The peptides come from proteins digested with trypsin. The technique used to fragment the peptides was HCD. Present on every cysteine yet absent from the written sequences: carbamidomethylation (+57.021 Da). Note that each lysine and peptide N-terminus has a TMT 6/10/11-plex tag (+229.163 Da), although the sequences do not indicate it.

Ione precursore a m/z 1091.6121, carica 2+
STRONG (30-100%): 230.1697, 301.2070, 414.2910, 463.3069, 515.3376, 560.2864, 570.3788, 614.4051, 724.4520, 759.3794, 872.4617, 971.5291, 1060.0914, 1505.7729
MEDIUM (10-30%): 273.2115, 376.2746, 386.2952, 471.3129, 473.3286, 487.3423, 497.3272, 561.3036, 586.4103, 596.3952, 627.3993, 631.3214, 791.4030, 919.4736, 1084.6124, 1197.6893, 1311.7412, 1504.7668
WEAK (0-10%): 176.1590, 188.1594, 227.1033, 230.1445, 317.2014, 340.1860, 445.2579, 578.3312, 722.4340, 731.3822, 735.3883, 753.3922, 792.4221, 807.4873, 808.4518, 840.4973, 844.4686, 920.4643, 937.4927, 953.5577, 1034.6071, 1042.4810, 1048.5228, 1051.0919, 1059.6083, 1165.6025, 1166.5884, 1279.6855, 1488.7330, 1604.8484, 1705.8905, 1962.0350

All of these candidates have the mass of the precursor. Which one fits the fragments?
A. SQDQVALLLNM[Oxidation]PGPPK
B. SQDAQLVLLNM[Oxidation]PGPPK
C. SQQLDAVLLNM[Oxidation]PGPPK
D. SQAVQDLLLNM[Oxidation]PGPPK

B, which is SQDAQLVLLNM[Oxidation]PGPPK. The number of matched b and y ions is 12 for A, 15 for B, 12 for C and 11 for D.

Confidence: probable, 90%
Ions assigned:
230.1697,tag ion
317.2014,b1
376.2746,y1
445.2579,b2
473.3286,y2
560.2864,b3
570.3788,y3
627.3993,y4
631.3214,b4
724.4520,y5
731.3822,a5
759.3794,b5
807.4873,y6-64
844.4686,a6
872.4617,b6
971.5291,b7
1034.6071,y8-64
1059.6083,parent-64^2
1084.6124,b8
1197.6893,b9
1311.7412,b10